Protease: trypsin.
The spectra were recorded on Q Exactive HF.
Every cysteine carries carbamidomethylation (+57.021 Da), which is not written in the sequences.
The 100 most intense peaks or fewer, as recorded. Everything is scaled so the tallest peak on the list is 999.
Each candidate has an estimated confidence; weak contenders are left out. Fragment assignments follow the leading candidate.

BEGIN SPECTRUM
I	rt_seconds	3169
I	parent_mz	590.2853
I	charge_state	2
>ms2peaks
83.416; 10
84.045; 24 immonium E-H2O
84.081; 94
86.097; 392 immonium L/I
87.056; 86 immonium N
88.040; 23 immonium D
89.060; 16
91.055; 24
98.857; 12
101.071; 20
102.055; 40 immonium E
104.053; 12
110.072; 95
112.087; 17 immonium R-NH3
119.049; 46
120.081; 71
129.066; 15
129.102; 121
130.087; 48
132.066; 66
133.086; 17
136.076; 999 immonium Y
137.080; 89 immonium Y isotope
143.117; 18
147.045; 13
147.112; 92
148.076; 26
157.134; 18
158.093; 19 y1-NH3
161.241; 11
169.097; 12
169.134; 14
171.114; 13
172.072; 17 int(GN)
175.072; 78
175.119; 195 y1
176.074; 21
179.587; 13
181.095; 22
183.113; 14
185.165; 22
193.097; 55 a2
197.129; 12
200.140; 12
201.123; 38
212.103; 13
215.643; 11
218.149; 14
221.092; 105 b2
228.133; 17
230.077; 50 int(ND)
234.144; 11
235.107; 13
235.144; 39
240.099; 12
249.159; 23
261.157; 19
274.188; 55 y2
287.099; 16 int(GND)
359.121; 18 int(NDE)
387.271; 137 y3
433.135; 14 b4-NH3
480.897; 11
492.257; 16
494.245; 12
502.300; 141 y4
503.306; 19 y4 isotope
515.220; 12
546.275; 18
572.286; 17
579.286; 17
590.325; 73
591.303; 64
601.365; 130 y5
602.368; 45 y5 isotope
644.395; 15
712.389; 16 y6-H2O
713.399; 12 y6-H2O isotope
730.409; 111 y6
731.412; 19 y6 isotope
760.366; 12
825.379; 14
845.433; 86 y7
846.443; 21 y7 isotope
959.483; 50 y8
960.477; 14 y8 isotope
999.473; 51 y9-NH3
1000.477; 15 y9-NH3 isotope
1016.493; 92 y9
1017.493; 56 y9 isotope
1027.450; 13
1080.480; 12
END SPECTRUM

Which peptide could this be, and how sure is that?
- YGNDEVDIVR (confidence 99%)

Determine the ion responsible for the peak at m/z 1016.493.
At m/z 1016.493: y9, corresponding to the last 9 residues (GNDEVDIVR), charge 1+.

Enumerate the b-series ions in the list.
b2.